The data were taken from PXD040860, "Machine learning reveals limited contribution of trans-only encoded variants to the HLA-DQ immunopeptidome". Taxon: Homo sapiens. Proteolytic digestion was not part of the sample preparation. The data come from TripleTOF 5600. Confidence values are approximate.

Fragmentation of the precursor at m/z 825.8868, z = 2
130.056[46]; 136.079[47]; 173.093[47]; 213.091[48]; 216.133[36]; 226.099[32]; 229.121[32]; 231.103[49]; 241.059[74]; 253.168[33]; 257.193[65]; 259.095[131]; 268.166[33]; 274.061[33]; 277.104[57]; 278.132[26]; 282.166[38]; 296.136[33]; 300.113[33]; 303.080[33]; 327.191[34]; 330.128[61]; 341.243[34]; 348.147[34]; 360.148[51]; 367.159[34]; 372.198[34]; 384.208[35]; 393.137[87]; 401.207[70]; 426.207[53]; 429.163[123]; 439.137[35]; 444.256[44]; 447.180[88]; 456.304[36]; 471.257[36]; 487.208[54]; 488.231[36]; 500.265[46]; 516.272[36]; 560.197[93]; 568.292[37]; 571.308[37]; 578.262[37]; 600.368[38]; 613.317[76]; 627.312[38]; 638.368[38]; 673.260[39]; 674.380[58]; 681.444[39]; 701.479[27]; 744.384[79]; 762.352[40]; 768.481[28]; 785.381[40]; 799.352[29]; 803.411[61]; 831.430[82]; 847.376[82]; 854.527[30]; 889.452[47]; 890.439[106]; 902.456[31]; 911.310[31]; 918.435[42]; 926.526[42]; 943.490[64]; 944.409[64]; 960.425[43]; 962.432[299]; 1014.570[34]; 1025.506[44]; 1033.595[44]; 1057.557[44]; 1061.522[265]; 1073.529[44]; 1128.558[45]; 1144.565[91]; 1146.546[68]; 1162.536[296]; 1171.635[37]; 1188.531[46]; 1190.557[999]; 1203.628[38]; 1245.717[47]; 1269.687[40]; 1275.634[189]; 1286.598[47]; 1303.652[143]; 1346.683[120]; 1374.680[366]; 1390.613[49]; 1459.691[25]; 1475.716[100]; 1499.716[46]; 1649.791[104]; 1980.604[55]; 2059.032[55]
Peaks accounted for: {"y2": 277.104, "y3": 348.147, "y9": 1073.529, "b1": 130.056, "b2": 231.103, "b3": 360.148, "b4": 447.180, "b7": 847.376, "b8": 962.432, "b9": 1061.522, "b10": 1190.557, "b11": 1303.652, "b12": 1374.680, "y2-H2O": 259.095, "y3-H2O": 330.128, "y8-NH3": 943.490, "b2-H2O": 213.091, "b4-H2O": 429.163, "b5-H2O": 560.197, "b8-H2O": 944.409, "b11-NH3": 1286.598, "a11": 1275.634, "a12": 1346.683, "int(VE)": 229.121, "int(MIRD)": 516.272}
Best candidate: (+42.01)-STESMIRDVELAEE (confidence 99%)
Elemental formula: C67H111N17O29S | Intensity explained: 49% | Bond coverage: 11 of 13 | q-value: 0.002